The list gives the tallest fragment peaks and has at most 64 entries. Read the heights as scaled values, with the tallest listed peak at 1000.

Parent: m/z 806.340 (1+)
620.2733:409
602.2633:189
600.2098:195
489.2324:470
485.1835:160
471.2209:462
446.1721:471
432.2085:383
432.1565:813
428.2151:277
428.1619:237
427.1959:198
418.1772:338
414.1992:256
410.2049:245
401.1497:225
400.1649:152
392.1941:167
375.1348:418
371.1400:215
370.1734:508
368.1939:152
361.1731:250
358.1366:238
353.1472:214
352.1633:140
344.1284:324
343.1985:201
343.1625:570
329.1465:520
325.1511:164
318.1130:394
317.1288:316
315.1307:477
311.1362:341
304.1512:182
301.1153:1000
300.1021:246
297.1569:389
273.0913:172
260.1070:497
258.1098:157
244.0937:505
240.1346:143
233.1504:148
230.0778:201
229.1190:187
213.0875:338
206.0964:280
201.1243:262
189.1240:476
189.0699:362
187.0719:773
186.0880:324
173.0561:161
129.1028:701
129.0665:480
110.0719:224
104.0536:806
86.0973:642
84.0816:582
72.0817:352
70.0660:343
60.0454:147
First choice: GEMGAGDGL (firm)
Modified residues: none; Intensity explained: 49%; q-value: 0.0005; Organism: Homo sapiens; Neutral mass: 805.333 Da
Annotated peaks: 189.1240 is y2, 304.1512 is y3, 361.1731 is y4, 432.2085 is y5, 489.2324 is y6, 620.2733 is y7, 187.0719 is b2, 318.1130 is b3, 375.1348 is b4, 446.1721 is b5, 343.1625 is y4-H2O, 414.1992 is y5-H2O, 471.2209 is y6-H2O, 602.2633 is y7-H2O, 428.1619 is b5-H2O, 485.1835 is b6-H2O, 600.2098 is b7-H2O, 418.1772 is a5, 186.0880 is internal GAG, 230.0778 is internal GDG, 244.0937 is internal AGD, 260.1070 is internal MGA, 301.1153 is internal GAGD, 317.1288 is internal MGAG, 86.0973 is imm. L/I, 104.0536 is imm. M

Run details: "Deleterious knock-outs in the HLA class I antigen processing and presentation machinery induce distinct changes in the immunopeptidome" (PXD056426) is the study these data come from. The sample comes from Homo sapiens. Recorded for this sample: strain: HAP1; material: cultured cells; extract: HLA class I immunopeptides (W6/32 immunoprecipitation). Measurement was carried out with no protease digestion. Tandem mass spectra were obtained on Q Exactive HF by means of HCD fragmentation.